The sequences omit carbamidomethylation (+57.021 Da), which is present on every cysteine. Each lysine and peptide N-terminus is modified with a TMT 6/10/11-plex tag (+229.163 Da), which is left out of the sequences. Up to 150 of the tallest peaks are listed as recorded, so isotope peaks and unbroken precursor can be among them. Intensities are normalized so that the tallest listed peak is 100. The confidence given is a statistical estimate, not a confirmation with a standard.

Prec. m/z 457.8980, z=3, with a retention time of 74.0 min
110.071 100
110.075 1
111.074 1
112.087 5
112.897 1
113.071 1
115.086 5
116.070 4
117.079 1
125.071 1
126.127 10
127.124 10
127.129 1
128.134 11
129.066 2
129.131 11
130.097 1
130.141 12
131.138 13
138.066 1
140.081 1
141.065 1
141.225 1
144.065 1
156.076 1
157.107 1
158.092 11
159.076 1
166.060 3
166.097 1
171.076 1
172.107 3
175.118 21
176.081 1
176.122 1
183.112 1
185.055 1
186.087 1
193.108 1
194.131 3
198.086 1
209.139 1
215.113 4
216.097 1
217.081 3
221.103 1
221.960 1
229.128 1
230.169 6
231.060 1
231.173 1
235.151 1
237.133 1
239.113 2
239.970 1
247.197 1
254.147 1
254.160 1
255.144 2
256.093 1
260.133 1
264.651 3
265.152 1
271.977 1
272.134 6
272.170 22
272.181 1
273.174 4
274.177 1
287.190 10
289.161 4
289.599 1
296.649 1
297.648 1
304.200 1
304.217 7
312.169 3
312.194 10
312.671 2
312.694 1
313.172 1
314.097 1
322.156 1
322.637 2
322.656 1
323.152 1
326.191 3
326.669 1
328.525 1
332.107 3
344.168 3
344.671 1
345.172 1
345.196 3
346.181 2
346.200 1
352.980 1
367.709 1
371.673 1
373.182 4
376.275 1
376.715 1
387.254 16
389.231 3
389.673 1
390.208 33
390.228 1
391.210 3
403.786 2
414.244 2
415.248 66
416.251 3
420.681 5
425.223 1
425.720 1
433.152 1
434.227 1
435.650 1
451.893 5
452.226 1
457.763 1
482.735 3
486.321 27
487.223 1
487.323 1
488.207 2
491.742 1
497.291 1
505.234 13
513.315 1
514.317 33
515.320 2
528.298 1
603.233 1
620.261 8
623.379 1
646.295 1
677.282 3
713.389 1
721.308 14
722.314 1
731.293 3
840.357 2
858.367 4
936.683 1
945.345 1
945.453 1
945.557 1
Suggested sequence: GQVHTDDTGGR (confidence 0.99)
Chemical formula: C52[13C]4H91N18[15N]O21
Calculated mass: 1370.6741 Da
Precursor error: -1.4 ppm
Intensity explained: 78%
Bond coverage: 9 of 10
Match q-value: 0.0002
Source protein: Uncharacterized protein (CHLRE_01g034500v5, A0A2K3E742)
Position in protein: 4037-4047
Species: Chlamydomonas reinhardtii
Precursor neutral mass: 1370.672 Da
Ion assignments: [(175.118, "y1"), (289.161, "y3"), (390.208, "y4"), (505.234, "y5"), (620.261, "y6"), (721.308, "y7"), (858.367, "y8"), (287.190, "b1"), (415.248, "b2"), (514.317, "b3"), (326.191, "b4²⁺"), (376.715, "b5²⁺"), (434.227, "b6²⁺"), (491.742, "b7²⁺"), (157.107, "y1-H2O"), (158.092, "y1-NH3"), (215.113, "y2-NH3"), (272.134, "y3-NH3"), (373.182, "y4-NH3"), (487.223, "y5-H2O"), (488.207, "y5-NH3"), (603.233, "y6-NH3"), (840.357, "y8-H2O"), (420.681, "y8-H2O²⁺"), (497.291, "b3-NH3"), (367.709, "b5-H2O²⁺"), (425.223, "b6-H2O²⁺"), (482.735, "b7-H2O²⁺"), (387.254, "a2"), (486.321, "a3"), (451.893, "precursor-H2O³⁺"), (141.065, "internal TG-H2O"), (159.076, "internal TG"), (198.086, "internal TGG-H2O"), (209.139, "internal VH-CO"), (216.097, "internal TGG"), (217.081, "internal TD"), (221.103, "internal HT-H2O"), (231.060, "internal DD"), (237.133, "internal VH"), (239.113, "internal HT"), (314.097, "internal TDD-H2O"), (332.107, "internal TDD"), (433.152, "internal TDDT"), (110.071, "imm H"), (112.087, "imm R-NH3"), (230.169, "whole tag"), (126.127, "tag reporter"), (127.124, "tag reporter"), (127.129, "tag reporter"), (128.134, "tag reporter"), (129.131, "tag reporter"), (130.141, "tag reporter"), (131.138, "tag reporter"), (111.074, "imm H isotope"), (176.122, "y1 isotope"), (231.173, "whole tag isotope"), (391.210, "y4 isotope"), (416.251, "b2 isotope"), (425.720, "b6-H2O²⁺ isotope"), (452.226, "precursor-H2O³⁺ isotope"), (487.323, "a3 isotope"), (515.320, "b3 isotope"), (722.314, "y7 isotope")]

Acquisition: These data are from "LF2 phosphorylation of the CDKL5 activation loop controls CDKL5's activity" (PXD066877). Source organism: Chlamydomonas reinhardtii. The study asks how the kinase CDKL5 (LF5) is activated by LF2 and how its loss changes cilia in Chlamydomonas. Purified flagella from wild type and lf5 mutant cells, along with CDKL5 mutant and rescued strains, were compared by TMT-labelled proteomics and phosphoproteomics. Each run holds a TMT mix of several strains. Sample conditions: method: TMT 6-plex, Q Exactive Plus. Protease used: trypsin. Fragmented by HCD.